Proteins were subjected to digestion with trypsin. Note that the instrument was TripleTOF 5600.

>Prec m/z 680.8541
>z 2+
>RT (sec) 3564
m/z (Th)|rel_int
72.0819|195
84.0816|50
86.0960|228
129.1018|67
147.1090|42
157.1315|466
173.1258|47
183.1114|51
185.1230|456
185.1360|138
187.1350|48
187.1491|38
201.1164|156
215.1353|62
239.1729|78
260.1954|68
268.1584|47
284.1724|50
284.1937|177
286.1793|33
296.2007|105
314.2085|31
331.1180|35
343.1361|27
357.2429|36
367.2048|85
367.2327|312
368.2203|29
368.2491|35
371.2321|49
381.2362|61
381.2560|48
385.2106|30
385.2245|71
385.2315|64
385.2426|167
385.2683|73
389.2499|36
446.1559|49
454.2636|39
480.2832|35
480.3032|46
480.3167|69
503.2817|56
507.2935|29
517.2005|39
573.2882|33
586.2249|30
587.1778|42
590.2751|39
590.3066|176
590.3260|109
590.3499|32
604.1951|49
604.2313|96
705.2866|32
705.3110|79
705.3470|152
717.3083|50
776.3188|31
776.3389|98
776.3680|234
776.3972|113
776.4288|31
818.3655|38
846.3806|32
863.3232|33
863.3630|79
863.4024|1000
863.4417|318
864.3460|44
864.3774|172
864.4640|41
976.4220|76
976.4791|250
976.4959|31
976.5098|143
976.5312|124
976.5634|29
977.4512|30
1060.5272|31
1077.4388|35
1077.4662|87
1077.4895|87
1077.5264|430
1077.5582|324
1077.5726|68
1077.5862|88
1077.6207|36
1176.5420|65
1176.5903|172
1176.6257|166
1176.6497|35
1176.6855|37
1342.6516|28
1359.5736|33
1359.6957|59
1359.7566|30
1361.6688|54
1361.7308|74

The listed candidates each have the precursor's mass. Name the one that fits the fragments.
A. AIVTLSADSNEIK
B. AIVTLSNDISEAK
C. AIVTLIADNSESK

Answer: A
b and y ion matches: 14 for A, 9 for B and 8 for C.

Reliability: 0.99
Peak identities:
immonium V 72.0819
immonium K-NH3 84.0816
immonium L/I 86.0960
y1-H2O 129.1018
y1 147.1090
a2 157.1315
b2 185.1230
int. TL 215.1353
y2 260.1954
b3 284.1937
int. IVT 314.2085
int. SNE 331.1180
a4 357.2429
b4-H2O 367.2327
y3-H2O 371.2321
b4 385.2426
y3 389.2499
b5-H2O 480.3167
y4 503.2817
y5-NH3 573.2882
y5 590.3066
y6 705.3470
y7 776.3680
y8-NH3 846.3806
y8 863.4024
y9 976.4959
y10-NH3 1060.5272
y10 1077.5264
y11 1176.6257